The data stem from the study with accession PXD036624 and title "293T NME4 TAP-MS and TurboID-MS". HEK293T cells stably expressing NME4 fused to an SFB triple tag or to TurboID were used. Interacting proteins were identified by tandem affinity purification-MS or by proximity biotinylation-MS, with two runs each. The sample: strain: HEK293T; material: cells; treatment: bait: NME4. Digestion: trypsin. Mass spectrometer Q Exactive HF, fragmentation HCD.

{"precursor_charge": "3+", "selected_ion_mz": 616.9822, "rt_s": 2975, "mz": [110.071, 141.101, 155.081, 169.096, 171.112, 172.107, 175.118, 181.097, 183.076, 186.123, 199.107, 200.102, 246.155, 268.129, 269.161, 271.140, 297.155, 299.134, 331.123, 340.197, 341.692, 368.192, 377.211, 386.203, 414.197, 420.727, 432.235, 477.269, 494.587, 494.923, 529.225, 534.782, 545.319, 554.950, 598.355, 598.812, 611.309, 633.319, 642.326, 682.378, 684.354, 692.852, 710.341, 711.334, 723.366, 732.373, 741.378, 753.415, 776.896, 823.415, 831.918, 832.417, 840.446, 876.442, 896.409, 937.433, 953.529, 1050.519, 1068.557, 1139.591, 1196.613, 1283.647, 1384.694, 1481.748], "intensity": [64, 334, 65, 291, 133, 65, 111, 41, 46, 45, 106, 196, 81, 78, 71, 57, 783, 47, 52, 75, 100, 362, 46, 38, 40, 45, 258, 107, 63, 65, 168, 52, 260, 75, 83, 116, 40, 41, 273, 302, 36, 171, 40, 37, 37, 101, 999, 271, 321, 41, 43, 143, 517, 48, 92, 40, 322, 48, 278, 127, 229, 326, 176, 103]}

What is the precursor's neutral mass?
1847.925 Da, where the mass equals 3 times (m/z − 1.00728).

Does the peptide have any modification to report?
No, none to report.

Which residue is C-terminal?
R, that is, arginine.

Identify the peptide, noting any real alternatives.
PAQAPTSGADLSAHLWAR (confidence 0.99)

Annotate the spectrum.
- 110.071: imm H
- 141.101: a2
- 169.096: b2
- 171.112: internal-PT-CO
- 172.107: internal-AQ-CO
- 175.118: y1
- 181.097: internal-PT-H2O
- 199.107: internal-PT
- 200.102: internal-AQ
- 246.155: y2
- 269.161: a3
- 271.140: internal-AQA
- 297.155: b3
- 331.123: internal-SGAD
- 340.197: a4
- 341.692: y5 2+
- 368.192: b4
- 377.211: y6 2+
- 414.197: internal-PTSGA
- 420.727: y7 2+
- 432.235: y3
- 477.269: y8 2+
- 529.225: internal-PTSGAD
- 534.782: y9 2+
- 545.319: y4
- 598.812: y11 2+
- 611.309: p-NH3 3+
- 633.319: y12-H2O 2+
- 642.326: y12 2+
- 682.378: y5
- 692.852: y13 2+
- 710.341: b8
- 732.373: y14-H2O 2+
- 741.378: y14 2+
- 753.415: y6
- 776.896: y15 2+
- 823.415: y7-NH3
- 831.918: y16-H2O 2+
- 832.417: y16-NH3 2+
- 840.446: y7
- 876.442: y17 2+
- 896.409: b10
- 953.529: y8
- 1068.557: y9
- 1139.591: y10
- 1196.613: y11
- 1283.647: y12
- 1384.694: y13
- 1481.748: y14